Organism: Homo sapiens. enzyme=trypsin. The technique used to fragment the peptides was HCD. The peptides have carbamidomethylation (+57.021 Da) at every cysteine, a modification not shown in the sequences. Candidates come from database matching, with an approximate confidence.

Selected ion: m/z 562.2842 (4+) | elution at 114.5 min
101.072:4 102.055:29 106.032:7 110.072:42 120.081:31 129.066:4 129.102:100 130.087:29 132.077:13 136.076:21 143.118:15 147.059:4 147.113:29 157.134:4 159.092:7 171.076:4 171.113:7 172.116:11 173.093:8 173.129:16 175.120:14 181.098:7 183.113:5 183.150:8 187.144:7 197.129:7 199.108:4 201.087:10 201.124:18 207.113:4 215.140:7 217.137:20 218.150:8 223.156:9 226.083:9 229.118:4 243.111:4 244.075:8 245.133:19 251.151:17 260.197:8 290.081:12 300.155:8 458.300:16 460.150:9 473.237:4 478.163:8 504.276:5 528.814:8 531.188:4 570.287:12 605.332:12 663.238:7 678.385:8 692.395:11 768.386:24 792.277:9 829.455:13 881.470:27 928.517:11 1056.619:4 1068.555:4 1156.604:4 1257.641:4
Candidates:
#1 [Carbamyl]-MDSTANEVEAVKVHSFPTLK (0.99)
Theoretical neutral mass: 2245.1049 Da
Bonds covered: 12 of 19
Source protein: Protein disulfide-isomerase (P4HB, P07237)
Organism: Homo sapiens
Neutral mass: 2245.108 Da
Order taken from the database: M1-D2, S3-T4, A5-N6, E9-V11, S15-F16, P17-T18
Matched peaks:
102.06 E immonium
110.07 H immonium
120.08 F immonium
129.10 y1-H2O+
130.09 y1-NH3+
147.06 a1+
147.11 y1+
260.20 y2+
290.08 b2+
300.16 int(VEA)
458.30 y4+
460.15 b4-H2O+
478.16 b4+
528.81 y9++
531.19 b5-H2O+
663.24 b6+
678.39 y12++
692.40 y6+
792.28 b7+
829.46 y7+
928.52 y8+
1056.62 y9+